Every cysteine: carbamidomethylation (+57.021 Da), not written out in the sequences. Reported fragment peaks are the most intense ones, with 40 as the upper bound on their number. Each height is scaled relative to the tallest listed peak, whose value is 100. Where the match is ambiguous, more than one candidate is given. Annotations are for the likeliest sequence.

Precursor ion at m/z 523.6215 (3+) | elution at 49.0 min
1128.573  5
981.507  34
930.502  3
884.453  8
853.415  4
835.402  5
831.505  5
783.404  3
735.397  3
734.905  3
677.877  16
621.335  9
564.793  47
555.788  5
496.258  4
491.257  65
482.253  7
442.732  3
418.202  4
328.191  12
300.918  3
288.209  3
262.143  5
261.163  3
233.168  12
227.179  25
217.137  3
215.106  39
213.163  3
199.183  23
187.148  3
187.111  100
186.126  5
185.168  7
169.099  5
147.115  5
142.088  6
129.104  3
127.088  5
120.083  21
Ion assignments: 147.115 (y1 +K) | 262.143 (y2 +D) | 496.258 (y4 +PH) | 783.404 (y6 +MR) | 884.453 (y7 +T) | 442.732 (y7++) | 981.507 (y8 +P) | 491.257 (y8++) | 1128.573 (y9 +F) | 564.793 (y9++) | 621.335 (y10++ +L) | 677.877 (y11++ +L) | 215.106 (b2 +DV) | 328.191 (b3 +L) | 129.104 (y1-H2O) | 482.253 (y8-H2O++) | 555.788 (y9-H2O++) | 187.111 (a2) | 185.168 (VL-CO internal) | 199.183 (LL-CO internal) | 213.163 (VL internal) | 227.179 (LL internal) | 233.168 (LF-CO internal) | 261.163 (LF internal) | 120.083 (imm. F)
Peptide call: DVLLFPTMRPHDK 99%
Mods: none
Theoretical neutral mass: 1567.8181 Da
Precursor error: +15.7 ppm
Matched intensity: 89%
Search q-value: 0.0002
From protein: Lysine--tRNA ligase (lysS, A0A291BXU3)
Residues: 494-506
Species: Brochothrix thermosphacta

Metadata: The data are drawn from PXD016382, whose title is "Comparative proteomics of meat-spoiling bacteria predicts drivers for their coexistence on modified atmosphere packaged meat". Sample details: material: bacterial cells; medium: meat simulation medium; time: exponential growth phase. Enzyme used for proteolysis: trypsin. MS/MS on Q Exactive HF-X, fragmentation by HCD.